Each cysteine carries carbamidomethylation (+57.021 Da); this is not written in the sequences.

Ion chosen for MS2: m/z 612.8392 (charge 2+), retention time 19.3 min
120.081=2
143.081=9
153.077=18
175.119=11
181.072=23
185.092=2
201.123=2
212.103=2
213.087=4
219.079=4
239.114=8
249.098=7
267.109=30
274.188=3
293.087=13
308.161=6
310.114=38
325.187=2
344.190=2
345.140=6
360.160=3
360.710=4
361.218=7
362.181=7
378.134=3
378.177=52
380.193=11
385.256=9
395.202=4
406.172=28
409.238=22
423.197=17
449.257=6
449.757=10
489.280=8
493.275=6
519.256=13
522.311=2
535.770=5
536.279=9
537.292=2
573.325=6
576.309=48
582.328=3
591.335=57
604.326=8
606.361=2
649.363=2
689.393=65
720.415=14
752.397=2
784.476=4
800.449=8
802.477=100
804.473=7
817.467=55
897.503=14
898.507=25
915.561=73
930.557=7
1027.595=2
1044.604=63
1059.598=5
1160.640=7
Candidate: [Carbamyl]-HEILLSQSVR
Confidence in the match: 0.99
Elemental formula: C52H89N17O17; Theoretical neutral mass: 1223.6622 Da; Share of listed intensity explained: 50%; Protein: Delta-1-pyrroline-5-carboxylate synthase (ALDH18A1, P54886); Protein's organism: Homo sapiens; Measured neutral mass: 1223.664 Da
Marked peaks: y1 (175.119) | y2 (274.188) | y3 (361.218) | y4 (489.280) | y5 (576.309) | y6 (689.393) | y7 (802.477) | y8 (915.561) | y9 (1044.604) | b1 (181.072) | b2 (310.114) | b3 (423.197) | b4 (536.279) | b5 (649.363) | b5^2+ (325.187) | y3-NH3 (344.190) | a1 (153.077) | a3 (395.202) | prec-NH3^2+ (604.326) | int LS (201.123)

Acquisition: organism=Homo sapiens. Recorded for this sample: run type: fraction series; strain: HEK293; material: cells; fraction: 12. The digest was prepared with trypsin. Fragment ions were generated by HCD.